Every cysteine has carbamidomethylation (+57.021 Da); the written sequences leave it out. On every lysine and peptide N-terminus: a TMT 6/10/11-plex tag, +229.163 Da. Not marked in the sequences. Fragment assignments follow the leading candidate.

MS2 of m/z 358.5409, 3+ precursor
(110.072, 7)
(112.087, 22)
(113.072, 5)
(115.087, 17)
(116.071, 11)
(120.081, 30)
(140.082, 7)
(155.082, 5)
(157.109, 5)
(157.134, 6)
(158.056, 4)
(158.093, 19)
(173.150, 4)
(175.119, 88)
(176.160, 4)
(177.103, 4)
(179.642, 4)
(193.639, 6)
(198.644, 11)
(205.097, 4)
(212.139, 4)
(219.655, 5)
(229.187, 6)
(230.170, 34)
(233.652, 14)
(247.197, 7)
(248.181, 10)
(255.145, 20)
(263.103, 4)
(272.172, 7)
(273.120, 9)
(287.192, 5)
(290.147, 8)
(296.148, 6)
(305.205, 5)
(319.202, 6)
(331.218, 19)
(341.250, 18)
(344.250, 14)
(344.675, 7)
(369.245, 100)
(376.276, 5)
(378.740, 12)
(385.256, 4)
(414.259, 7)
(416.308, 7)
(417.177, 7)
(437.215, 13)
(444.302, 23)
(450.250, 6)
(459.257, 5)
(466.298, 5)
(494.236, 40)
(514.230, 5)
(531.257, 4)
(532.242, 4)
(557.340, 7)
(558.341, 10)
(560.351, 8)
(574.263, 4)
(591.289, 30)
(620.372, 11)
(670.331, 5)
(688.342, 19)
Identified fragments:
| m/z | ion |
|---|---|
| 112.087 | R-NH3 immonium |
| 120.081 | F immonium |
| 157.109 | y1-H2O |
| 158.093 | y1-NH3 |
| 175.119 | y1 |
| 193.639 | b1²⁺ |
| 230.170 | intact tag |
| 233.652 | b2-NH3²⁺ |
| 273.120 | y2-NH3 |
| 290.147 | y2 |
| 296.148 | y5²⁺ |
| 319.202 | b4²⁺ |
| 344.675 | y6²⁺ |
| 417.177 | int PGFD |
| 437.215 | y3 |
| 450.250 | b6²⁺ |
| 466.298 | b2-NH3 |
| 494.236 | y4 |
| 514.230 | int PPGFD |
| 574.263 | y5-NH3 |
| 591.289 | y5 |
| 620.372 | b4-NH3 |
| 670.331 | y6-H2O |
| 688.342 | y6 |
Candidate: RPPGFDR (99%)
Monoisotopic mass: 1072.5981 Da
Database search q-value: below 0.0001
From protein: Dolichyl-diphosphooligosaccharide--protein glycosyltransferase subunit STT3A (Stt3a, P46978)
Position in protein: 656-662
Measured neutral mass: 1072.601 Da
Order not fixed by the main ion series: none

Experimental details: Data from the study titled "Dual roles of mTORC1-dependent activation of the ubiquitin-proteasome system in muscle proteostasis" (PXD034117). This sample is of Mus musculus origin. Sample conditions: material: skeletal muscle. Digestion: trypsin. Measurements were performed with Q Exactive HF as the instrument.